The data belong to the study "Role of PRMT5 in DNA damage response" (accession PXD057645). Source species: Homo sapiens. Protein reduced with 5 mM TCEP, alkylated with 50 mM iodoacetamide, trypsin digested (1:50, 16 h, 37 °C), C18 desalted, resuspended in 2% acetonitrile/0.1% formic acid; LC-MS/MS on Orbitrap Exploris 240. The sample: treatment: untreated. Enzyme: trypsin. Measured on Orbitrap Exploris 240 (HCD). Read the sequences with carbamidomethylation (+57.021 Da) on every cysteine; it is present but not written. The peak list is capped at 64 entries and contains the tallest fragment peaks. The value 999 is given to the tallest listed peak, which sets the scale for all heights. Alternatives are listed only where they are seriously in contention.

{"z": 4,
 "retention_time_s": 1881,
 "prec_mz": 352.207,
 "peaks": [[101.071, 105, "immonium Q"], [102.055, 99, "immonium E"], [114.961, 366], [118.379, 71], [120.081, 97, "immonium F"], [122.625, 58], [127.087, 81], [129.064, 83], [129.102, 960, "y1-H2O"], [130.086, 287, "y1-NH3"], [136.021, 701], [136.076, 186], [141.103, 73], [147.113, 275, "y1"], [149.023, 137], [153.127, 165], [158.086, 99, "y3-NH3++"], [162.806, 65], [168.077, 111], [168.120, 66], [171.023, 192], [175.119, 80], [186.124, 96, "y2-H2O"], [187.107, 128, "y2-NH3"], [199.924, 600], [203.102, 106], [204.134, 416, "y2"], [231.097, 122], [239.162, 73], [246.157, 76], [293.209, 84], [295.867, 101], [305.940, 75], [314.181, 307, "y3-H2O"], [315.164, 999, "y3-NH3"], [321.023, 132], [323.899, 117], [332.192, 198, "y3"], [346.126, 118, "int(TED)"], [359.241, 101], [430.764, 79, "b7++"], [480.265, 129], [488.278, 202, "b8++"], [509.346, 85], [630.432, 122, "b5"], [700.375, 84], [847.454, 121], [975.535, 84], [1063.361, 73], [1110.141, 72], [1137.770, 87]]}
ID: KFKLITEDVQGK
How sure: 99%
Other possibilities: none found
Modified residues: none
Theoretical neutral mass: 1404.7977 Da
Explained intensity: 49%
Bond coverage: 6 of 11
Source protein: Small ribosomal subunit protein eS1 (RPS3A, P61247)
Protein's organism: Homo sapiens
Neutral mass: 1404.799 Da